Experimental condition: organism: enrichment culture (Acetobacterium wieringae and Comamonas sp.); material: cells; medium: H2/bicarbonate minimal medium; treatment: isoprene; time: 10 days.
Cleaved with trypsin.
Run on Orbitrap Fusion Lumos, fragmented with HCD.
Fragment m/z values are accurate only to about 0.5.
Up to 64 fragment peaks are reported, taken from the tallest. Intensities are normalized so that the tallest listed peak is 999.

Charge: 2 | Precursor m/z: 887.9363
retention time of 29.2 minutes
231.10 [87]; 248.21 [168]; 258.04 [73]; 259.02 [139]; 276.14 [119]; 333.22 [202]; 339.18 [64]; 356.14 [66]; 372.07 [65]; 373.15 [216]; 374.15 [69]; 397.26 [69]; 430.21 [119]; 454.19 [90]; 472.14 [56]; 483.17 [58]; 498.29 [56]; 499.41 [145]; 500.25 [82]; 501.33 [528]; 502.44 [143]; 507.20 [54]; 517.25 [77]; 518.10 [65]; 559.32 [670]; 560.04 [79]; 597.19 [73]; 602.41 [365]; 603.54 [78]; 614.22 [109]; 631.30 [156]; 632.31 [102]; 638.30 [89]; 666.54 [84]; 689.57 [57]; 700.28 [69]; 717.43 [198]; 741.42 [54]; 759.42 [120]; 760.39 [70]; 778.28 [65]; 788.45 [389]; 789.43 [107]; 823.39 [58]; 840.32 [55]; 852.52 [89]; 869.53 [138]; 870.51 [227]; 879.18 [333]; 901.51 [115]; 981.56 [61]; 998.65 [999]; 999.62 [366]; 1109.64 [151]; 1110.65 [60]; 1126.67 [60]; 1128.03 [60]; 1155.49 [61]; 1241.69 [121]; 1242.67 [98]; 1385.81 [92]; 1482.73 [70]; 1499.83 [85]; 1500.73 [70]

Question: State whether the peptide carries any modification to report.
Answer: No, none to report.

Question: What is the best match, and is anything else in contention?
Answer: {"QFNGSDQPIADTPASVK": "very high, 99%"}

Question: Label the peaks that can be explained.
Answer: 248.21 is a2; 258.04 is b2-H2O; 259.02 is b2-NH3; 276.14 is b2; 333.22 is y3; 372.07 is b3-H2O; 373.15 is b3-NH3; 374.15 is b3-NH3 iso1; 430.21 is b4-NH3; 501.33 is y5; 502.44 is y5 iso1; 517.25 is b5-NH3; 602.41 is y6; 603.54 is y6 iso1; 631.30 is b6-H2O; 700.28 is y7-NH3; 717.43 is y7; 741.42 is y15-H2O(2+); 759.42 is b7-H2O; 788.45 is y8; 789.43 is y8 iso1; 879.18 is parent-H2O(2+); 901.51 is y9; 981.56 is y10-NH3; 998.65 is y10; 999.62 is y10 iso1; 1109.64 is y11-NH3; 1110.65 is y11-NH3 iso1; 1126.67 is y11; 1155.49 is b11-H2O; 1241.69 is y12; 1242.67 is y12 iso1; 1385.81 is y14; 1482.73 is y15-NH3; 1499.83 is y15; 1500.73 is y15 iso1

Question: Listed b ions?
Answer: b2.

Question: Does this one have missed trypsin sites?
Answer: Zero.

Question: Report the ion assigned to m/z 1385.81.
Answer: Identity of m/z 1385.81: y14 - the last 14 residues (GSDQPIADTPASVK), charge 1+.

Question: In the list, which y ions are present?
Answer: y3, y5, y6, y7, y8, y9, y10, y11, y12, y14 and y15.